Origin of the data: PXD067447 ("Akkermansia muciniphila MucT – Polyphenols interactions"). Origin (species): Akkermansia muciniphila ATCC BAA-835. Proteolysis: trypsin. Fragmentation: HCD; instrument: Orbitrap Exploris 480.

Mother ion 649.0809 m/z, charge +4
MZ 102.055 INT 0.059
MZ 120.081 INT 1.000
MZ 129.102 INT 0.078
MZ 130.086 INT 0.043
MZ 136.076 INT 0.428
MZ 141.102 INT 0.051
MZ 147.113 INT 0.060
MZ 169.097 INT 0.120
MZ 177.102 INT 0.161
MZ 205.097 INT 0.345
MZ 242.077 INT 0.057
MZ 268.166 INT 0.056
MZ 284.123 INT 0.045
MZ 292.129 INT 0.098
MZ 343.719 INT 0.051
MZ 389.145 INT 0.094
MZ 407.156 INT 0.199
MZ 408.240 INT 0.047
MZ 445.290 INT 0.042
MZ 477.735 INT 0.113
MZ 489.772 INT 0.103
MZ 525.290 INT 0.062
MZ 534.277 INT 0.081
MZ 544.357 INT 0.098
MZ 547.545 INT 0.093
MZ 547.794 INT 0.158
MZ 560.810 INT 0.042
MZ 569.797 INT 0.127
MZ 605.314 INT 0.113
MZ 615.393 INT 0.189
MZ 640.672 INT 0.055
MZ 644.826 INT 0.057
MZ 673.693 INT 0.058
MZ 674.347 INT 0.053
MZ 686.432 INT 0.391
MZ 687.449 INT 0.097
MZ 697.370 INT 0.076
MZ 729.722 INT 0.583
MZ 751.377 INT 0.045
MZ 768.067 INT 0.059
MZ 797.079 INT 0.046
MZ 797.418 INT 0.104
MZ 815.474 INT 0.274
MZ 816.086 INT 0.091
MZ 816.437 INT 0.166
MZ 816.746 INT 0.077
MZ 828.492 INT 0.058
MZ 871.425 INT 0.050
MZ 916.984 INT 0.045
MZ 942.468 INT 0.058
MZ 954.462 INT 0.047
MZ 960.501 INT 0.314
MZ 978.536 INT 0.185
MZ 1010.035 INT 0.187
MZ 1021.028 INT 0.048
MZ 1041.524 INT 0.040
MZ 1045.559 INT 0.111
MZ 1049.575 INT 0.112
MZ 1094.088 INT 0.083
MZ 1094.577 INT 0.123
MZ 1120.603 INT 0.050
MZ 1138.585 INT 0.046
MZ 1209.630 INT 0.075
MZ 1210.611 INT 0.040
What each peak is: 147.11 -> y1 +K, 445.29 -> y4 +RAA, 544.36 -> y5 +V, 615.39 -> y6 +A, 686.43 -> y7 +A, 343.72 -> y7++, 815.47 -> y8 +E, 408.24 -> y8++, 978.54 -> y9 +Y, 489.77 -> y9++, 1049.58 -> y10 +A, 525.29 -> y10++, 1120.60 -> y11 +A, 560.81 -> y11++, 916.98 -> y17++, 960.50 -> y18++ +S, 640.67 -> y18+++, 1010.04 -> y19++ +V, 673.69 -> y19+++, 1045.56 -> y20++ +A, 697.37 -> y20+++, 1094.09 -> y21++ +P, 729.72 -> y21+++, 768.07 -> y22+++ +D, 797.08 -> y23+++ +S, 816.09 -> y24+++ +G, 205.10 -> b2 +FG, 292.13 -> b3 +S, 407.16 -> b4 +D, 129.10 -> y1-H2O, 130.09 -> y1-NH3, 389.15 -> b4-H2O, 177.10 -> a2, 644.83 -> prec-NH3++++, 141.10 -> int PA-CO, 169.10 -> int PA, 268.17 -> int PAV, 284.12 -> int DPA, 102.06 -> immonium E, 120.08 -> immonium F, 136.08 -> immonium Y, 797.42 -> y23+++ 13C
Leading candidate: FGSDPAVSQERADIAAYEAAVRAAK, probability 0.85 or FGSDPAVSQERADIAAYEAAIRGAK, probability 0.10
More than one sequence is compatible with the scan.
PTMs: none | Elemental formula: C112H177N33O38 | Matched intensity: 78% | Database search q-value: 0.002 | Precursor neutral mass: 2592.294 Da | Order taken from the database: Q9-I14, R22-A24